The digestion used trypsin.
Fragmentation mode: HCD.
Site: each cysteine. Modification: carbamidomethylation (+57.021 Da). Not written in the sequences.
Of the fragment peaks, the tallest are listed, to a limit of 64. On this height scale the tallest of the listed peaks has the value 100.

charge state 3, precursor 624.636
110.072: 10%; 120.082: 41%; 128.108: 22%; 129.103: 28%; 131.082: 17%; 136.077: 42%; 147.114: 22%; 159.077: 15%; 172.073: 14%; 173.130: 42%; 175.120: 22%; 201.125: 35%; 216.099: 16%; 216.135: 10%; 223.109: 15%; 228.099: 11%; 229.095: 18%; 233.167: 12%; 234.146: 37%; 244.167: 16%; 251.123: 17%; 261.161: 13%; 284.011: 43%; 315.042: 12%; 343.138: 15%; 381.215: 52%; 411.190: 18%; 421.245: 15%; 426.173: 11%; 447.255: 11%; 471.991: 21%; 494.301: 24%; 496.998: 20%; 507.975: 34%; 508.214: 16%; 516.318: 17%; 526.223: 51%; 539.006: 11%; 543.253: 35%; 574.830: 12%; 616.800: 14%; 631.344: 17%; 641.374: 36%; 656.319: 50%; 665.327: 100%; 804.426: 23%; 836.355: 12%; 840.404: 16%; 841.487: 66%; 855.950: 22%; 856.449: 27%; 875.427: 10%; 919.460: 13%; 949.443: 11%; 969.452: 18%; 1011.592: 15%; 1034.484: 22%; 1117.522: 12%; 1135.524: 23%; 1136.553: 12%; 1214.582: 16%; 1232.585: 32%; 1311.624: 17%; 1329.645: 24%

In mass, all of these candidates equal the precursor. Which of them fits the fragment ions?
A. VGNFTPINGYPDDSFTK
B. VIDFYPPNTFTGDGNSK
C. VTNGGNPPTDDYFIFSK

Choice C (VTNGGNPPTDDYFIFSK).

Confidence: 0.99
Assignments: y11++ 665.327, y3 381.215, b6-NH3 526.223, y11-H2O++ 656.319, a2 173.130, Y immonium 136.077, F immonium 120.082, y2 234.146, y5 641.374, b2 201.125, b6 543.253, y10 1232.585, y1-H2O 129.103, y4 494.301, y11 1329.645, y6 804.426, y8 1034.484, y1 147.114, int. NGG 229.095, int. PPTD 411.190, y11-H2O 1311.624, y10-H2O 1214.582, int. TN 216.099, int. NGGN 343.138, y10++ 616.800, int. NG 172.073, y7 919.460, int. FI 261.161, y9-H2O 1117.522, int. FI-CO 233.167, y2-H2O 216.135